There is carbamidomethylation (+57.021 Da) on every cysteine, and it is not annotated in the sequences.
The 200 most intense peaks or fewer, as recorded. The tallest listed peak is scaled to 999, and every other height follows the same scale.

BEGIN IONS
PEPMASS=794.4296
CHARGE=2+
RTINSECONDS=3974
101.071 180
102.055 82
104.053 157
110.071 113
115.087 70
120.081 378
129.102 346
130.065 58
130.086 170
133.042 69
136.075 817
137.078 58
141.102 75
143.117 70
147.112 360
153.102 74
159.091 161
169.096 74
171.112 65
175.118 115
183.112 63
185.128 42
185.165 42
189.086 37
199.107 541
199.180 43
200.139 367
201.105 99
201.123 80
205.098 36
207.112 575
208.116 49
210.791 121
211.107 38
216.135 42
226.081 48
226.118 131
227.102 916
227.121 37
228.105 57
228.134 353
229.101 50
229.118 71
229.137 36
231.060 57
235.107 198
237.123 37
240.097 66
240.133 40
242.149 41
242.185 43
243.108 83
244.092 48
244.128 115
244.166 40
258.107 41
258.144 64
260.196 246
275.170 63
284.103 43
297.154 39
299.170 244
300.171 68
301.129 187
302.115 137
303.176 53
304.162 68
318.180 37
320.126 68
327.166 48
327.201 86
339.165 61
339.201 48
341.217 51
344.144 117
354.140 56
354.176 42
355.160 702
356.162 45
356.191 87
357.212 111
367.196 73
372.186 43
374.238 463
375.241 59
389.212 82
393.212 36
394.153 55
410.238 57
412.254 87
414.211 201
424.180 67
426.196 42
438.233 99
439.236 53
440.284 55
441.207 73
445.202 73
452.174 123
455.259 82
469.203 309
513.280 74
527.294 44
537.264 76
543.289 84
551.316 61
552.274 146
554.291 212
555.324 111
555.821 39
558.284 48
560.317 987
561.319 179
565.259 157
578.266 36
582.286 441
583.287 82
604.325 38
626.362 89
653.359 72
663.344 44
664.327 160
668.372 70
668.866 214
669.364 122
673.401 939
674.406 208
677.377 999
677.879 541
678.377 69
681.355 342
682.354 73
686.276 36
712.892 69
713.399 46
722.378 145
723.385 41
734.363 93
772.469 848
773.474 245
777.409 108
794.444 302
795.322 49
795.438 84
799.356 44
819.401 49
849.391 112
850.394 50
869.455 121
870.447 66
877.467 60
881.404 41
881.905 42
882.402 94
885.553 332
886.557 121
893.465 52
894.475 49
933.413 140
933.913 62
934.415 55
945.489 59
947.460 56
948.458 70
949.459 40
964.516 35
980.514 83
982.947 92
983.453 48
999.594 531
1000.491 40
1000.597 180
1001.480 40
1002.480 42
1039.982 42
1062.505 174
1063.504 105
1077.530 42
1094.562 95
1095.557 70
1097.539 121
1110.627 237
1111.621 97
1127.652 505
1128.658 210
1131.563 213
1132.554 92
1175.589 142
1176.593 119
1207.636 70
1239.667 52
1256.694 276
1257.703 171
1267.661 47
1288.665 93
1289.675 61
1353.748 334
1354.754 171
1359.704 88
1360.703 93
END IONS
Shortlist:
* YAPEQNLVIWNIK - 0.99
Molecular formula: C75H114N18O20
Precursor mass error: -0.6 ppm
From protein: AP-1 complex subunit mu-1-like (LOC116303896, A0A6P8IR05)
Residues: 334-346
Matched peaks:
* 101.07 = imm. Q
* 102.06 = imm. E
* 129.10 = y1-H2O
* 130.09 = y1-NH3
* 136.08 = imm. Y
* 137.08 = imm. Y+i
* 141.10 = int(AP-CO)
* 147.11 = y1
* 159.09 = imm. W
* 169.10 = int(AP)
* 199.11 = int(PE-CO)
* 200.14 = int(NL-CO)
* 207.11 = a2
* 208.12 = a2+i
* 227.10 = int(PE)
* 228.11 = int(PE)+i
* 228.13 = int(NL)
* 229.14 = int(NL)+i
* 235.11 = b2
* 240.10 = int(EQ-H2O)
* 242.19 = y2-H2O
* 243.11 = int(QN)
* 258.11 = int(EQ)
* 260.20 = y2
* 300.17 = int(IW)
* 301.13 = int(WN)
* 304.16 = a3
* 327.20 = int(NLV)
* 355.16 = int(PEQ)
* 356.16 = int(PEQ)+i
* 356.19 = int(QNL)
* 357.21 = y3-NH3
* 374.24 = y3
* 375.24 = y3+i
* 414.21 = int(IWN)
* 426.20 = int(APEQ)
* 440.28 = int(NLVI)
* 455.26 = int(QNLV)
* 469.20 = int(PEQN)
* 513.28 = int(VIWN)
* 527.29 = int(IWNI)
* 543.29 = y4-NH3
* 560.32 = y4
* 561.32 = y4+i
* 582.29 = int(PEQNL)
* 583.29 = int(PEQNL)+i
* 668.37 = y11-H2O(2+)
* 668.87 = y11-NH3(2+)
* 669.36 = y11-NH3(2+)+i
* 673.40 = y5
* 674.41 = y5+i
* 677.38 = y11(2+)
* 677.88 = y11(2+)+i
* 678.38 = y11(2+)+2i
* 681.36 = int(PEQNLV)
* 682.35 = int(PEQNLV)+i
* 686.28 = b6-NH3
* 712.89 = y12(2+)
* 713.40 = y12(2+)+i
* 772.47 = y6
* 773.47 = y6+i
* 799.36 = b7-NH3
* 885.55 = y7
* 886.56 = y7+i
* 999.59 = y8
* 1000.60 = y8+i
* 1110.63 = y9-NH3
* 1111.62 = y9-NH3+i
* 1127.65 = y9
* 1128.66 = y9+i
* 1239.67 = y10-NH3
* 1256.69 = y10
* 1257.70 = y10+i
* 1353.75 = y11
* 1354.75 = y11+i

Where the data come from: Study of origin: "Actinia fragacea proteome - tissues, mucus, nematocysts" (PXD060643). Sample origin: Actinia fragacea. Recorded for this sample: material: nematocysts; extract: SDT buffer protein extract, trypsin digest. Digest: trypsin. Acquired on Q Exactive HF.